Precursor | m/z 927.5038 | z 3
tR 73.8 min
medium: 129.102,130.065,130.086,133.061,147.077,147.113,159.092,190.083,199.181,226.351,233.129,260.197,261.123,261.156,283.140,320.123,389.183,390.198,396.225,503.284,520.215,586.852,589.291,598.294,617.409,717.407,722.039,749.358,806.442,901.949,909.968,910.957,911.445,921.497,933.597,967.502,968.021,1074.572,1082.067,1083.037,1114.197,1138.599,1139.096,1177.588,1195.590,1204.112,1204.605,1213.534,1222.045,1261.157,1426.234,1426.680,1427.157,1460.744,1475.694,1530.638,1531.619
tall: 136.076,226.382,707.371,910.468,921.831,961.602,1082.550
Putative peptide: INAAKIITHPNFNGNTLDNDIMLIK, medium, 70%
Annotated peaks:
147.113 → y1 +K
260.197 → y2 +I
617.409 → y5 +IML
1074.572 → y9
1460.744 → y13
909.968 → y16(2+) +PNF
968.021 → b18(2+)
1082.550 → b20(2+) +ND
1139.096 → b21(2+) +I
1204.605 → b22(2+) +M
1261.157 → b23(2+) +L
129.102 → y1-18
130.086 → y1-17
1195.590 → b22-18(2+)
921.497 → prec-18(3+)
921.831 → prec-17(3+)
910.468 → y16(2+) isotope

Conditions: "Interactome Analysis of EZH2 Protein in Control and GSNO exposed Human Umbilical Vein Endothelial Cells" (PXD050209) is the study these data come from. The sample was obtained from Homo sapiens. The sample: strain: HUVEC; material: endothelial cell lysate; extract: EZH2 immunoprecipitate. Protein cleavage by trypsin. Precursors were fragmented using HCD; instrument: Orbitrap Exploris 240.